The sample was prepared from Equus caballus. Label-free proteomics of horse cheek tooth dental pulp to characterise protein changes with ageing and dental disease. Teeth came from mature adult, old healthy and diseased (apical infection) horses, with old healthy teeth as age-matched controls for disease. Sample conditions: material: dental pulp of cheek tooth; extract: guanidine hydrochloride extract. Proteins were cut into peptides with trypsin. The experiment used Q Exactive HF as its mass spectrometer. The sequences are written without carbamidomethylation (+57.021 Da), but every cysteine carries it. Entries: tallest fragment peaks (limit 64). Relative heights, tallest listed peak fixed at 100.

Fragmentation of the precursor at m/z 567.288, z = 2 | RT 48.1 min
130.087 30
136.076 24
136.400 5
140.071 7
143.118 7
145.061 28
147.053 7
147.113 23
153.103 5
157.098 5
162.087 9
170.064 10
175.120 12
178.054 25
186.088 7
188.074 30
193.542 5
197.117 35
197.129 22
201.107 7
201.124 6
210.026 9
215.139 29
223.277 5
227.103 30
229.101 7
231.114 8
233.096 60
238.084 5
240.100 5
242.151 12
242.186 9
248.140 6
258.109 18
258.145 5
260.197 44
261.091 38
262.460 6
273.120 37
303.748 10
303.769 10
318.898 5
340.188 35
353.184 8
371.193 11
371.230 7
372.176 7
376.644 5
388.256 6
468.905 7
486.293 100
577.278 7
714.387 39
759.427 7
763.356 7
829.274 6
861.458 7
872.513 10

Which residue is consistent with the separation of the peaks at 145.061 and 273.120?
Subtraction gives 128.059, which matches the residue mass of glutamine (Q) (128.059).

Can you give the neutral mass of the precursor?
Multiplying (m/z − 1.00728) by 2 gives a neutral mass of 1132.561 Da.

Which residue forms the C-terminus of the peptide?
Lysine, K.

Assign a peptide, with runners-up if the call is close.
#1 SGQFPMPELK	99%

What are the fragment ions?
y1 at 147.113, y2 at 260.197, y4 at 486.293, y6 at 714.387, y7 at 861.458, b2 at 145.061, b3 at 273.120, y1-NH3 at 130.087, y2-H2O at 242.186, y3-H2O at 371.230, internal PEL at 340.188

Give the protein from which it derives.
Integrin alpha-1 (ITGA1, F6SHD8), residues 1020 to 1029 (other genes whose proteins hold it: 1).